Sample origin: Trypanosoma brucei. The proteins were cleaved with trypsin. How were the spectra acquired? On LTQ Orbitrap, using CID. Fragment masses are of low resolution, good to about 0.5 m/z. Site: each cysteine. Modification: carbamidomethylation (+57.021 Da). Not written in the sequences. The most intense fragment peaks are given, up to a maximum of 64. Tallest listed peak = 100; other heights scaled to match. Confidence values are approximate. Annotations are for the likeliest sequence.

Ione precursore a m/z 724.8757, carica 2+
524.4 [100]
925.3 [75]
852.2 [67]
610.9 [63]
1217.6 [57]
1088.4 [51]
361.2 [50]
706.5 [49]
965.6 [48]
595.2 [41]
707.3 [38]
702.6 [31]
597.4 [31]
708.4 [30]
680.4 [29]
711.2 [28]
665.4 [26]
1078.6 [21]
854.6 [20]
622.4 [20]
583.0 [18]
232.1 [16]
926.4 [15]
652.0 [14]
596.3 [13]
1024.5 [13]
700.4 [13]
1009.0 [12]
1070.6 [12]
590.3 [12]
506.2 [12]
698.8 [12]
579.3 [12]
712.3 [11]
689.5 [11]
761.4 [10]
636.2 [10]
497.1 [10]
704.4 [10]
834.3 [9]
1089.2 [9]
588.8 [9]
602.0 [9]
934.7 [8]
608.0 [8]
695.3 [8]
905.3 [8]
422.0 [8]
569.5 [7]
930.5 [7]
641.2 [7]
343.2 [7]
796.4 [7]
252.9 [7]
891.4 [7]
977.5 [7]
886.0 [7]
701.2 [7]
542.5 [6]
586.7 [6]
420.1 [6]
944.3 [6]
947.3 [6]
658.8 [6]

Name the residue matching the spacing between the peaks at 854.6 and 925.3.
The peaks are 70.7 apart, matching alanine (A) with residue mass 71.0.

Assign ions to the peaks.
* 232.1 = y2
* 361.2 = y3
* 524.4 = y4
* 595.2 = y5
* 852.2 = y7
* 965.6 = y8
* 1078.6 = y9
* 597.4 = b6
* 854.6 = b8
* 925.3 = b9
* 1088.4 = b10
* 1217.6 = b11
* 506.2 = y4-H2O
* 834.3 = y7-H2O
* 652.0 = y11-H2O²⁺
* 579.3 = b6-H2O
* 1070.6 = b10-H2O
* 569.5 = a6
* 596.3 = y5 isotope
* 926.4 = b9 isotope
* 1089.2 = b10 isotope

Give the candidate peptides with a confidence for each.
GAIELLQEAYEGR
Match confidence: 0.99
Runners-up: none